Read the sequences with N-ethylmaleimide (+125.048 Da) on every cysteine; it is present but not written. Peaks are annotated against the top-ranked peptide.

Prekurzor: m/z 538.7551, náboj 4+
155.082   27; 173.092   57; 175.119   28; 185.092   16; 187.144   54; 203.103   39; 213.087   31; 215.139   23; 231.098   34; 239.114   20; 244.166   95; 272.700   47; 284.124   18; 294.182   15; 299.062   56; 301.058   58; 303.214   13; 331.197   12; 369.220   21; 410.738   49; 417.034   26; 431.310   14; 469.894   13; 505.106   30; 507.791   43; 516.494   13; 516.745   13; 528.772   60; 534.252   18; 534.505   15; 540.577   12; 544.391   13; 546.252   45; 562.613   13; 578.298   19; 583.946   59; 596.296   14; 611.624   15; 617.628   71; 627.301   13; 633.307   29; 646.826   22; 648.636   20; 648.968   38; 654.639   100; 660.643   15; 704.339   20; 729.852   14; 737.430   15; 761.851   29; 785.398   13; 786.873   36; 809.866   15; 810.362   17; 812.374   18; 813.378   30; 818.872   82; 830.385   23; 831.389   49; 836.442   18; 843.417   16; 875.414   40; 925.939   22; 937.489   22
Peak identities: 175.119 y_1 +R; 303.214 y_2 +K; 431.310 y_3 +K; 544.391 y_4 +I; 272.700 y_4 2+; 578.298 y_9 2+; 646.826 y_10 2+ +H; 704.339 y_11 2+ +D; 469.894 y_11 3+; 761.851 y_12 2+ +D; 818.872 y_13 2+ +N; 546.252 y_13 3+; 875.414 y_14 2+ +L; 583.946 y_14 3+; 925.939 y_15 2+ +T; 617.628 y_15 3+; 660.643 y_16 3+ +E; 173.092 b_2 +AT; 729.852 y_12-CH4SO 2+; 786.873 y_13-CH4SO 2+; 809.866 y_13-H2O 2+; 810.362 y_13-NH3 2+; 843.417 y_14-CH4SO 2+; 155.082 b_2-H2O; 284.124 b_3-H2O; 534.252 precursor-H2O 4+; 534.505 precursor-H2O 4+ isotope
Proposed sequence: ATETLNDDHYGM(ox)EDIKKR [99%]
Mods: oxidation on M12; Theoretical neutral mass: 2150.9902 Da; Share of listed intensity explained: 41%; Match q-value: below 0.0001; Measured neutral mass: 2150.991 Da; Order not fixed by the main ion series: A1-T2, Y10-D14

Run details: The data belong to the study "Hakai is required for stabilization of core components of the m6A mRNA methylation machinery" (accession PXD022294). Sample organism: Drosophila melanogaster. Sample details: strain: S2R+; material: cells; genotype: control knockdown (lacZ dsRNA). Digestion was done with trypsin. Mass spectrometer Q Exactive Plus, fragmentation HCD.